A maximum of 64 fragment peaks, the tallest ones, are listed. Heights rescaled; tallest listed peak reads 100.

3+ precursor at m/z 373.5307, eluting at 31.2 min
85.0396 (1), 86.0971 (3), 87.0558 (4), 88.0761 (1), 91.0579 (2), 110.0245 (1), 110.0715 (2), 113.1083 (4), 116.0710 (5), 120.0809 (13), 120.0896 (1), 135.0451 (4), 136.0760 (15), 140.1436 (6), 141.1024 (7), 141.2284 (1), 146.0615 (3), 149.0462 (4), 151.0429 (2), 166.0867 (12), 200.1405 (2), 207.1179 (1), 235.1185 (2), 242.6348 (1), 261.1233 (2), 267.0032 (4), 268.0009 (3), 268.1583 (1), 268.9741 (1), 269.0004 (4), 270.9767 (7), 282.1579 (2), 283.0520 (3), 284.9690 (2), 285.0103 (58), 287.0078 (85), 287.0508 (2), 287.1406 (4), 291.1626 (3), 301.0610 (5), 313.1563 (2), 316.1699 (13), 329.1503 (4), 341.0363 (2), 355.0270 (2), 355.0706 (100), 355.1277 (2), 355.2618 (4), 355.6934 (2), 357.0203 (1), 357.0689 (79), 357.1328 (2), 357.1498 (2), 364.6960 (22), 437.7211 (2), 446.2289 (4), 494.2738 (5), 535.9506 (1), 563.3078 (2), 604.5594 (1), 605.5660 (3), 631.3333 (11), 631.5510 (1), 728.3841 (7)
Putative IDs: {"NLYPHRTAF": "very high"}
Mods: none
Molecular formula: C52H75N15O13
Theoretical neutral mass: 1117.5669 Da
Precursor error: +3.0 ppm
Explained intensity: 21%
Protein's organism: Homo sapiens
Neutral mass: 1117.570 Da
Order not fixed by the main ion series: N1-L2, R6-A8
Explained peaks:
85.0396 1 ?
86.0971 3 immonium L/I
87.0558 4 a1
88.0761 1 ?
91.0579 2 ?
110.0245 1 ?
110.0715 2 immonium H
113.1083 4 ?
116.0710 5 ?
120.0809 13 immonium F
120.0896 1 ?
135.0451 4 ?
136.0760 15 immonium Y
140.1436 6 ?
141.1024 7 ?
141.2284 1 ?
146.0615 3 ?
149.0462 4 ?
151.0429 2 ?
166.0867 12 y1
200.1405 2 a2
207.1179 1 ?
235.1185 2 ?
242.6348 1 ?
261.1233 2 ?
267.0032 4 ?
268.0009 3 ?
268.1583 1 ?
268.9741 1 ?
269.0004 4 ?
270.9767 7 ?
282.1579 2 ?
283.0520 3 ?
284.9690 2 ?
285.0103 58 ?
287.0078 85 ?
287.0508 2 ?
287.1406 4 ?
291.1626 3 ?
301.0610 5 ?
313.1563 2 b5++
316.1699 13 y5++
329.1503 4 ?
341.0363 2 ?
355.0270 2 ?
355.0706 100 ?
355.1277 2 ?
355.2618 4 ?
355.6934 2 y6-H2O++
357.0203 1 ?
357.0689 79 ?
357.1328 2 ?
357.1498 2 ?
364.6960 22 y6++
437.7211 2 ?
446.2289 4 y7++
494.2738 5 y4
535.9506 1 ?
563.3078 2 int(PHRTA)
604.5594 1 ?
605.5660 3 ?
631.3333 11 y5
631.5510 1 ?
728.3841 7 y6

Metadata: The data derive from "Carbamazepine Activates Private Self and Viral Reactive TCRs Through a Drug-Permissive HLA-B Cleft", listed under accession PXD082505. Origin (species): Homo sapiens. Recorded for this sample: strain: 721.221 B-lymphoblastoid cell line (monoallelic HLA); material: cells; genotype: HLA-B*15:02; treatment: no drug; extract: HLA class I-bound peptides (W6/32 immunoprecipitation, acid elution). Measurement was carried out with no protease digestion. Instrument and fragmentation method: Orbitrap Fusion, HCD.